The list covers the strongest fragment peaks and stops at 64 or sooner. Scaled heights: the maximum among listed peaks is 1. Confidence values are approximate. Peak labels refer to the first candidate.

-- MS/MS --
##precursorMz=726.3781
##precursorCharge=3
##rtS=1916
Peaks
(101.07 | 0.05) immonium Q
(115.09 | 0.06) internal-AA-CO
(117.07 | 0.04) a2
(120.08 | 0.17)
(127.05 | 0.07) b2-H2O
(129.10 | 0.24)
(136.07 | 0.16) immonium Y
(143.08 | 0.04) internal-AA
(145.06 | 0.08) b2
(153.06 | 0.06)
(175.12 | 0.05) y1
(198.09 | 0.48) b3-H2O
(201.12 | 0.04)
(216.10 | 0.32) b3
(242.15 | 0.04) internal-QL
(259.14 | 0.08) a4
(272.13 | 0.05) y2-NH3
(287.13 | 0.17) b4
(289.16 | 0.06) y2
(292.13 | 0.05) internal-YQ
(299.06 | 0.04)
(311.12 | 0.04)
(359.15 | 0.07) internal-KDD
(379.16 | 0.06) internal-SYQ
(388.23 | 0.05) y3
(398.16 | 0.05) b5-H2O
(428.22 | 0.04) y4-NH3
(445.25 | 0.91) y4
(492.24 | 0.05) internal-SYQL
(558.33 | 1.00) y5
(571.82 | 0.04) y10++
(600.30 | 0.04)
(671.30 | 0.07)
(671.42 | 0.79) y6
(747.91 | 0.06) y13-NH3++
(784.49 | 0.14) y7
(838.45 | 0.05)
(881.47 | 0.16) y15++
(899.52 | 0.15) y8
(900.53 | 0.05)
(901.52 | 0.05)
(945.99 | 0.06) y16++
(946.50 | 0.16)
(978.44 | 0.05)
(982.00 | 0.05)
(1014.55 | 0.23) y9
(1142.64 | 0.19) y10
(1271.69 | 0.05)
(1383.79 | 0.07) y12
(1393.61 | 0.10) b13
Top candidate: GSAAESYQLQKDDIIIGVNR (99%)
Formula: C93H153N27O33
Calculated monoisotopic mass: 2176.1124 Da
Precursor error: +0.0 ppm
Intensity explained: 84%
Cleavages seen: 15 of 19
Source protein: peptidase Do (VC_0566, Q9KUF5)
Species: Vibrio cholerae
Precursor neutral mass: 2176.112 Da

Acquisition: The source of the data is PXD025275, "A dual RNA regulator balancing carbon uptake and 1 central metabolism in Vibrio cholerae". The biological material was derived from Vibrio cholerae O1 biovar El Tor str. N16961. Recorded for this sample: material: cell lysate immunoprecipitate; genotype: wild type with empty vector control; treatment: anti-FLAG pull-down; medium: LB; time: mid-log phase. Enzyme: trypsin. Data were collected with HCD fragmentation on Q Exactive Plus.